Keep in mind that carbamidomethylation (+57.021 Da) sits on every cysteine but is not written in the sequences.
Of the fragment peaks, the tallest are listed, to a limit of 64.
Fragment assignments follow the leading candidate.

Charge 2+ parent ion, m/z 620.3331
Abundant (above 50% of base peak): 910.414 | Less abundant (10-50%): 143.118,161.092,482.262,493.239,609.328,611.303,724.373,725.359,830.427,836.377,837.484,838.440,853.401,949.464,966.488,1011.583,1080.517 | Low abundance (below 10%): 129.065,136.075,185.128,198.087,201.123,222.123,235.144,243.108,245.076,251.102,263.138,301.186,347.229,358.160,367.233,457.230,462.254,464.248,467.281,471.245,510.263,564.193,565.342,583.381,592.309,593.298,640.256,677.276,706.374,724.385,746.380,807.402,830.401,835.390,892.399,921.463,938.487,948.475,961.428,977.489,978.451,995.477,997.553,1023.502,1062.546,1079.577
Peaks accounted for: 161.092 [y2], 997.553 [y10], 129.065 [b2], 243.108 [b3], 510.263 [b6], 609.328 [b7], 853.401 [b9], 966.488 [b10], 1079.577 [b11], 493.239 [b6-NH3], 592.309 [b7-NH3], 835.390 [b9-H2O], 836.377 [b9-NH3], 948.475 [b10-H2O], 949.464 [b10-NH3], 1062.546 [b11-NH3], 938.487 [a10], 358.160 [internal DEI], 367.233 [internal PGLV], 457.230 [internal LVDE], 471.245 [internal DEII], 482.262 [internal PGLVD], 611.303 [internal PGLVDE]
First choice: GANPGLVDEIIAA, probability 99%
Chemical formula: C54H90N14O19
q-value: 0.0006
Protein's organism: Schaalia odontolytica
Order not shown by the fragments: G1-A2, P4-L6, D8-E9

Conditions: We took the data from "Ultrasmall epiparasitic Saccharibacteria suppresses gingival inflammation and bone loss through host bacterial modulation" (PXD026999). The sample comes from Schaalia odontolytica. Experimental condition: material: cell wall; medium: brain heart infusion (BHI) broth; time: 24 h growth; extract: mutanolysin-released cell wall proteins. The peptides result from digestion with trypsin. The instrument used was Orbitrap Fusion.